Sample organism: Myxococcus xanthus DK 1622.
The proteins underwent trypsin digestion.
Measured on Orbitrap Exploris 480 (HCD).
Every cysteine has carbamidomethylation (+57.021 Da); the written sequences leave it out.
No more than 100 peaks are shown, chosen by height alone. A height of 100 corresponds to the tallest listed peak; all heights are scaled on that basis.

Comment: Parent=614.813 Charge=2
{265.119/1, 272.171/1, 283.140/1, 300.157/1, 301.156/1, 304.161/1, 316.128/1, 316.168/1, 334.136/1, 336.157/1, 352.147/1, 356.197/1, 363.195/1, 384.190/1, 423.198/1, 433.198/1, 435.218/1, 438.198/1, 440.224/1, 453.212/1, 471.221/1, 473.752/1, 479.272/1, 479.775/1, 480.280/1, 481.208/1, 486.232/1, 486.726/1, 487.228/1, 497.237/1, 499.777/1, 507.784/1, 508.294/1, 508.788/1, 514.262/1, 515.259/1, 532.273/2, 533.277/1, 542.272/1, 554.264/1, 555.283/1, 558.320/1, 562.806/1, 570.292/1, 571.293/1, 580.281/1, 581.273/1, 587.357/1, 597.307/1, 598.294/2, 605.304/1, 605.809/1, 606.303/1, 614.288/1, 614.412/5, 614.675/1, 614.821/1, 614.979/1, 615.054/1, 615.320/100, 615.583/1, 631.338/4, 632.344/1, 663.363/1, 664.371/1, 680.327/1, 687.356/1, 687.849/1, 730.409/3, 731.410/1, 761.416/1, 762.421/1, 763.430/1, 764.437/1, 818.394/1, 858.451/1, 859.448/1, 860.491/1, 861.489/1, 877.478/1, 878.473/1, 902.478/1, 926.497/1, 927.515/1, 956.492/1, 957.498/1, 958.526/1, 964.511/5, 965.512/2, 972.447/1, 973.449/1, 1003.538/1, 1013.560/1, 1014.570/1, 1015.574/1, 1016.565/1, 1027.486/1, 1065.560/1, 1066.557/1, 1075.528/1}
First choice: YTSFVVVEER (prob. 99%)
Elemental formula: C56H85N13O18
Monoisotopic mass: 1227.6136 Da
Backbone bonds with an ion: 8 of 9
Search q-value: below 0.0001
From protein: von Willebrand factor type A domain protein (MXAN_0776, Q1DE81)
Protein positions: 567-576
Observed mass: 1227.611 Da
Explained peaks: 265.119 is b2 | 304.161 is y2 | 334.136 is b3-H2O | 336.157 is internal-TSF | 352.147 is b3 | 433.198 is y3 | 473.752 is y8-H2O^2 | 481.208 is b4-H2O | 514.262 is y4-H2O | 532.273 is y4 | 533.277 is y4 M+1 | 570.292 is a5 | 580.281 is b5-H2O | 598.294 is b5 | 605.809 is p-H2O^2 | 631.338 is y5 | 632.344 is y5 M+1 | 730.409 is y6 | 731.410 is y6 M+1 | 877.478 is y7 | 964.511 is y8 | 965.512 is y8 M+1 | 1065.560 is y9 | 1066.557 is y9 M+1